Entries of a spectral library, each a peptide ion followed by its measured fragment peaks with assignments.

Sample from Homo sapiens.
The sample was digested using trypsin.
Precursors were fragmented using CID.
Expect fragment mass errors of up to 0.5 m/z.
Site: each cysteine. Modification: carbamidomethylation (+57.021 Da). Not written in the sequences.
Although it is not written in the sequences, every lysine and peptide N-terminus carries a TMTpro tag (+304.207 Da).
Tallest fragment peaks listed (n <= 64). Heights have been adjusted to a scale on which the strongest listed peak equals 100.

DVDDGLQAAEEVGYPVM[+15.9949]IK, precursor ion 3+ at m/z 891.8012
[907.60, 100] "y5"; [802.41, 75] "b13++"; [802.92, 57]; [908.57, 57] "y5 iso1"; [774.54, 55]; [773.85, 42] "b12++"; [1127.65, 36] "y7"; [451.36, 31] "y1"
[724.34, 30] "b11++"; [724.88, 27]; [564.47, 25] "y2"; [1128.66, 24] "y7 iso1"; [1047.53, 23] "b7"; [1189.63, 21] "b9"; [595.34, 20] "b9++"; [803.49, 20]
[1118.56, 20] "b8"; [559.82, 19] "b8++"; [659.84, 17] "b10++"; [755.37, 17]; [1767.83, 17] "b14 iso1"; [595.98, 17]; [454.28, 16] "y5++"; [1070.62, 16] "y6"
[843.59, 15]; [660.50, 14]; [560.41, 14]; [711.47, 13] "y3"; [1190.61, 13] "b9 iso1"; [909.53, 13]; [1766.84, 13] "b14"; [1103.97, 12]
[1119.55, 12] "b8 iso1"; [919.54, 11] "b6"; [454.80, 11]; [1048.57, 10] "b7 iso1"; [1071.59, 10] "y6 iso1"; [1104.55, 9]; [535.89, 9] "y6++"; [1111.73, 9]
[1112.70, 8]; [764.90, 8] "b12-H2O++"; [536.42, 8]; [1546.74, 8] "b12"; [695.45, 7]; [765.43, 7]; [1603.77, 7] "b13"; [1318.71, 7] "b10"
[1604.73, 7] "b13 iso1"; [565.39, 7] "y2 iso1"; [1129.66, 6]; [844.54, 6]; [1547.74, 6] "b12 iso1"; [874.45, 6]; [1768.83, 6]; [725.36, 6]
[920.53, 5] "b6 iso1"; [1054.62, 5]; [801.84, 5]; [460.27, 5] "b6++"; [981.99, 5] "b16++"; [712.49, 5] "y3 iso1"; [870.82, 4]; [452.34, 4] "y1 iso1"
Match confidence: 99%

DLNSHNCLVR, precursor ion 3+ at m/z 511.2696
[505.69, 100]; [489.79, 73]; [661.32, 64] "y5"; [420.21, 59] "b1"; [490.38, 56]; [556.72, 45] "y9++"; [505.22, 36]; [478.65, 33]
[493.26, 32] "b6++"; [734.36, 29] "b4"; [547.41, 29] "y4"; [502.27, 27]; [679.40, 25] "b9++"; [689.33, 24]; [443.21, 22] "y7++"; [688.83, 21]
[647.34, 21] "b3"; [499.54, 20]; [422.24, 20]; [557.25, 19]; [451.32, 19]; [399.69, 19] "y6++"; [548.23, 18]; [662.35, 17] "y5 iso1"
[502.79, 17]; [798.39, 16] "y6"; [573.27, 15] "b7++"; [499.98, 15]; [629.76, 15] "b8++"; [686.34, 13]; [687.81, 13]; [494.76, 13]
[496.48, 13]; [688.35, 13]; [679.86, 12]; [175.12, 12] "y1"; [497.21, 12]; [495.35, 11]; [716.33, 11] "b4-H2O"; [436.23, 11] "b5++"
[686.86, 11]; [413.78, 10]; [472.74, 10]; [687.28, 9]; [685.78, 9]; [400.19, 9]; [678.87, 9]; [494.14, 9]
[533.15, 9]; [648.31, 9] "b3 iso1"; [630.21, 8]; [387.23, 8] "y3"; [321.27, 8]; [437.81, 8]; [434.20, 8] "y7-H2O++"; [533.57, 8]
[501.74, 8]; [584.49, 7]; [427.23, 7] "b5-H2O++"; [493.75, 7]; [323.14, 7]; [489.16, 7]; [482.19, 7]; [487.79, 7]
Match confidence: 99%

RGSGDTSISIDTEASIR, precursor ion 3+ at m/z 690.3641
[548.35, 100]; [669.80, 83]; [672.41, 79]; [737.61, 72]; [738.05, 66]; [389.23, 54] "b5++"; [681.84, 42]; [681.32, 38]
[731.85, 36]; [668.87, 36]; [676.34, 35] "y6"; [791.44, 29] "y7"; [991.48, 27] "y9"; [451.31, 25]; [446.22, 23] "y4"; [1292.63, 23] "y12"
[583.36, 21] "b9++"; [483.27, 21] "b7++"; [678.39, 21]; [274.67, 20]; [956.93, 19]; [992.55, 19] "y9 iso1"; [662.37, 19] "b4"; [1106.51, 19]
[684.36, 17] "precursor-H2O+++"; [957.89, 17]; [539.85, 17] "b8++"; [499.34, 16]; [574.29, 16] "b9-H2O++"; [1105.91, 16]; [658.27, 15]; [549.42, 15]
[956.48, 15]; [669.30, 14]; [700.33, 14]; [575.32, 13] "y5"; [957.39, 13]; [498.26, 13]; [500.34, 13]; [728.34, 12]
[547.40, 12]; [699.96, 12]; [954.89, 12]; [680.38, 12]; [812.33, 12] "b13++"; [647.45, 12]; [739.01, 11]; [954.44, 11]
[677.29, 11] "y6 iso1"; [955.42, 11]; [792.39, 11] "y7 iso1"; [732.42, 10]; [682.30, 10]; [728.81, 10]; [725.96, 10]; [525.76, 10]
[848.41, 10] "b14++"; [1293.70, 10] "y12 iso1"; [636.83, 9]; [600.22, 9]; [389.71, 9]; [641.83, 9]; [639.79, 9] "b10++"; [474.28, 9]
Match confidence: 99%